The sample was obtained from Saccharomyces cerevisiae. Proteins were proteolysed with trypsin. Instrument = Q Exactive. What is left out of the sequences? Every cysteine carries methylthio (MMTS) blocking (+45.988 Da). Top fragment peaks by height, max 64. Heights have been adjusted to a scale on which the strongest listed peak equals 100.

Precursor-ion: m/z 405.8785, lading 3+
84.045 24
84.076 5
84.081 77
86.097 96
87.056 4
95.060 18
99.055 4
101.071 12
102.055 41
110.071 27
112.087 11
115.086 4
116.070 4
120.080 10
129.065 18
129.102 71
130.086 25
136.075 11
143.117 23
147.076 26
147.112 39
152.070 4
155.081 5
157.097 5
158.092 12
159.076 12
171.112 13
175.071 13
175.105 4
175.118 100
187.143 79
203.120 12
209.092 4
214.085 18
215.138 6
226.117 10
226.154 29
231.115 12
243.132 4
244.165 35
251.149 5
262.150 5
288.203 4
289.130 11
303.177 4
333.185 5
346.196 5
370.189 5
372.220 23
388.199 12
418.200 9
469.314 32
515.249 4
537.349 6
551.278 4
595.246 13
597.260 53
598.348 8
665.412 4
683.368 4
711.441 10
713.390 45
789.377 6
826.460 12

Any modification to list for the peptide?
No, nothing to report.

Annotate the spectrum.
y1+ (147.112); y2+ (244.165); y4+ (469.314); y5+ (598.348); y6+ (711.441); y7+ (826.460); b2+ (175.071); y1-H2O+ (129.102); y1-NH3+ (130.086); y2-H2O+ (226.154); b3-H2O+ (214.085); a2+ (147.076); imm E-H2O (84.045); imm K-NH3 (84.081); imm L/I (86.097); imm E (102.055)

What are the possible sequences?
SSGSADLEPKPK
Match confidence: 99%